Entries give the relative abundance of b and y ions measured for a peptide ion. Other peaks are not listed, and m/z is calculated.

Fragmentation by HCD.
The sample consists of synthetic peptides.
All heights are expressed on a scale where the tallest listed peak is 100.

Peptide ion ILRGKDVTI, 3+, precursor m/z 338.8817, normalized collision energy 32
132.102 (100) <y1>
227.175 (9) <b2>
233.150 (32) <y2>
342.214 (40) <b6++>
383.277 (14) <b3>
391.748 (14) <b7++>
394.735 (18) <y7++>
440.298 (5) <b4>
442.272 (27) <b8++>
451.277 (38) <y8++>
568.393 (21) <b5>
683.420 (92) <b6>
782.488 (5) <b7>
788.462 (7) <y7>

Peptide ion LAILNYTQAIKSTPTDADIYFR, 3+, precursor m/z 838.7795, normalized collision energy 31
175.119 (18) <y1>
185.128 (85) <b2>
298.213 (85) <b3>
322.187 (5) <y2>
411.297 (6) <b4>
485.251 (10) <y3>
549.267 (26) <y9++>
598.335 (40) <y4>
707.354 (25) <y12++>
713.362 (11) <y5>
784.399 (38) <y6>
799.415 (16) <y14++>
808.456 (7) <b15++>
863.444 (14) <y15++>
899.426 (18) <y7>
913.968 (36) <y16++>
988.546 (7) <b9>
995.499 (28) <y17++>
1000.473 (13) <y8>
1015.544 (7) <b19++>
1052.521 (58) <y18++>
1097.526 (100) <y9>
1109.063 (60) <y19++>
1165.605 (22) <y20++>
1198.574 (19) <y10>
1201.124 (9) <y21++>
1285.606 (40) <y11>
1413.701 (24) <y12>
1526.785 (8) <y13>

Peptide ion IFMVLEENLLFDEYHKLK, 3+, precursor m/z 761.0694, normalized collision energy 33
147.113 (27) <y1>
260.197 (23) <y2>
261.160 (100) <b2>
388.292 (7) <y3>
392.200 (24) <b3>
525.351 (10) <y4>
774.906 (8) <y12++>
817.457 (19) <y6>
839.428 (7) <y13++>
895.970 (43) <y14++>
932.484 (30) <y7>
945.504 (27) <y15++>
1011.024 (10) <y16++>
1079.552 (59) <y8>
1192.636 (39) <y9>
1305.720 (8) <y10>
1419.763 (8) <y11>

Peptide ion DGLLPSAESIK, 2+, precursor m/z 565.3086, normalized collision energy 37
147.113 (18) <y1>
173.056 (12) <b2>
260.197 (2) <y2>
286.140 (61) <b3>
347.229 (16) <y3>
366.200 (16) <y7++>
399.224 (1) <b4>
422.742 (1) <y8++>
476.271 (18) <y4>
547.309 (9) <y5>
634.341 (16) <y6>
731.393 (100) <y7>
844.477 (15) <y8>

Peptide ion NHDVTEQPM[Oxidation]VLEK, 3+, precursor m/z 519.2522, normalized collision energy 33
147.113 (22) <y1>
252.109 (48) <b2>
276.155 (13) <y2>
284.130 (5) <b5++>
348.651 (5) <b6++>
366.702 (67) <y6++>
367.136 (57) <b3>
389.239 (21) <y3>
412.680 (2) <b7++>
461.207 (2) <b8++>
466.204 (72) <b4>
488.308 (22) <y4>
534.724 (1) <b9++>
567.252 (36) <b5>
584.259 (1) <b10++>
635.343 (12) <y5>
696.295 (33) <b6>
721.353 (2) <y12++>
732.396 (100) <y6>
824.353 (11) <b7>
860.455 (2) <y7>
989.497 (1) <y8>
1068.442 (1) <b9>

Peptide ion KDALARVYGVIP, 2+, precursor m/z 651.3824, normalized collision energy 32
116.071 (100) <y1>
229.155 (26) <y2>
244.129 (9) <b2>
315.166 (3) <b3>
328.198 (1) <b6++>
377.732 (1) <b7++>
428.250 (2) <b4>
459.264 (5) <b8++>
487.775 (21) <b9++>
499.287 (1) <b5>
537.309 (93) <b10++>
593.851 (45) <b11++>
655.389 (3) <b6>
754.457 (3) <b7>
803.477 (2) <y7>
874.515 (4) <y8>
917.520 (5) <b8>
974.542 (12) <b9>
1058.636 (9) <y10>
1073.610 (67) <b10>
1173.663 (7) <y11>
1186.694 (32) <b11>

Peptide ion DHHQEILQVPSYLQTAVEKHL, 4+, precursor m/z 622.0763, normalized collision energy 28
132.102 (3) <y1>
253.093 (1) <b2>
259.609 (1) <b4++>
269.161 (6) <y2>
324.130 (7) <b5++>
380.672 (14) <b6++>
390.152 (1) <b3>
397.256 (2) <y3>
399.229 (2) <y7++>
437.214 (14) <b7++>
462.586 (18) <y12+++>
463.259 (5) <y8++>
501.244 (46) <b8++>
518.211 (2) <b4>
519.801 (1) <y9++>
526.298 (2) <y4>
550.778 (15) <b9++>
601.332 (2) <y10++>
625.367 (3) <y5>
644.848 (4) <y11++>
647.253 (9) <b5>
693.375 (100) <y12++>
696.404 (3) <y6>
742.909 (16) <y13++>
760.337 (15) <b6>
785.401 (6) <b20+++>
797.452 (4) <y7>
806.938 (9) <y14++>
863.480 (5) <y15++>
873.421 (8) <b7>
925.510 (2) <y8>
1001.480 (7) <b8>
1100.548 (3) <b9>
1385.742 (1) <y12>

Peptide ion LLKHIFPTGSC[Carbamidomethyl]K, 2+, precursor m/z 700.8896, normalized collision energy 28
147.113 (13) <y1>
227.175 (8) <b2>
307.143 (13) <y2>
355.270 (12) <b3>
394.175 (5) <y3>
451.197 (5) <y4>
492.329 (16) <b4>
523.758 (59) <y9++>
552.245 (4) <y5>
587.805 (78) <y10++>
605.413 (47) <b5>
644.348 (23) <y11++>
649.297 (75) <y6>
752.482 (35) <b6>
796.366 (100) <y7>
849.535 (4) <b7>
909.450 (63) <y8>
1046.509 (99) <y9>
1174.604 (15) <y10>
1254.666 (5) <b11>

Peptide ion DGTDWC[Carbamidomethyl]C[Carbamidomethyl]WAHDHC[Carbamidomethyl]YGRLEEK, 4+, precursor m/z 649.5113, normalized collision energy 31
147.113 (17) <y1>
173.056 (25) <b2>
274.103 (18) <b3>
276.155 (21) <y2>
389.130 (13) <b4>
481.886 (10) <y11+++>
505.565 (6) <y12+++>
518.282 (2) <y4>
527.753 (8) <y8++>
567.591 (7) <y13+++>
575.210 (3) <b5>
596.282 (35) <y9++>
620.935 (28) <y14+++>
653.796 (17) <y10++>
674.279 (100) <y15+++>
722.325 (32) <y11++>
736.305 (60) <y16+++>
757.844 (26) <y12++>
774.647 (61) <y17+++>
808.330 (14) <y18+++>
816.977 (2) <b19+++>
827.337 (2) <y19+++>
850.884 (21) <y13++>
894.468 (6) <y7>
930.899 (29) <y14++>
1010.914 (27) <y15++>
1054.499 (9) <y8>
1191.557 (3) <y9>

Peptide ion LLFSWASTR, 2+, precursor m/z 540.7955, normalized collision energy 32
175.119 (4) <y1>
227.175 (36) <b2>
276.167 (2) <y2>
310.661 (2) <y5++>
354.177 (1) <y6++>
363.199 (8) <y3>
374.244 (2) <b3>
427.711 (1) <y7++>
434.236 (21) <y4>
461.276 (1) <b4>
484.253 (1) <y8++>
620.315 (27) <y5>
707.347 (53) <y6>
718.392 (1) <b6>
805.424 (1) <b7>
854.416 (100) <y7>
967.500 (10) <y8>